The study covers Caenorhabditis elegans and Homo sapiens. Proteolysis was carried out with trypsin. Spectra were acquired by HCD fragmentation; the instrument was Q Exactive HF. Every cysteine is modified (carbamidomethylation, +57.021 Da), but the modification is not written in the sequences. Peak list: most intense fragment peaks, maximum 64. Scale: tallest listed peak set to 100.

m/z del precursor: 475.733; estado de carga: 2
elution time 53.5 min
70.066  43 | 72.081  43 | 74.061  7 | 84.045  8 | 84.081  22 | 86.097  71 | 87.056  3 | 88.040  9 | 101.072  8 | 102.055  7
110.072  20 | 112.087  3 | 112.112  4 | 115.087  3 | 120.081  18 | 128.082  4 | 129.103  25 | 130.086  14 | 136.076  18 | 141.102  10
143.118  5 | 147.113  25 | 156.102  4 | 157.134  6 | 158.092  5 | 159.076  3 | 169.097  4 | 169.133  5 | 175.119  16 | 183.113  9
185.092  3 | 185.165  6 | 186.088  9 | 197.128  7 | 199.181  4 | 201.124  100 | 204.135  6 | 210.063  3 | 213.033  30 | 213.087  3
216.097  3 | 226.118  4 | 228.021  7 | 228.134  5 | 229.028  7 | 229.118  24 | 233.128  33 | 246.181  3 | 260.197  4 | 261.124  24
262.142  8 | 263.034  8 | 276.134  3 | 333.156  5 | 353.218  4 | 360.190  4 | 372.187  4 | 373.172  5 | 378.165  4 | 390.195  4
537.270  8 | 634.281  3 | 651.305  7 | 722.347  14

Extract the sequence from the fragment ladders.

Precursor at m/z 475.733 and 2+, hence neutral mass 949.451 Da.

The y ions, taken from the C-terminus, build up from water plus a proton (19.018):
y1 147.113: +128.095 = K
y2 262.142: +115.029 = D
y3 390.195: +128.053 = Q
y4 537.270: +147.075 = F
y5 651.305: +114.035 = N
y6 722.347: +71.042 = A
Last y ion to MH+: 228.11 = possibly D + L/I, or E + V, or M + P

Partial sequence: [228.11 Da]ANFQDK.

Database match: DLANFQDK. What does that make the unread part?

DL weighs 228.111, for the gap of 228.11.
Peptide mass: 949.451 Da (calculated).

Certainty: 0.99
Annotated peaks: 147.11 is y1, 262.14 is y2, 390.20 is y3, 537.27 is y4, 651.31 is y5, 722.35 is y6, 229.12 is b2, 129.10 is y1-H2O, 130.09 is y1-NH3, 372.19 is y3-H2O, 373.17 is y3-NH3, 634.28 is y5-NH3, 88.04 is a1, 201.12 is a2, 333.16 is int. ANF, 84.05 is imm. Q-NH3, 84.08 is imm. K-NH3, 86.10 is imm. L/I, 87.06 is imm. N, 101.07 is imm. Q, 120.08 is imm. F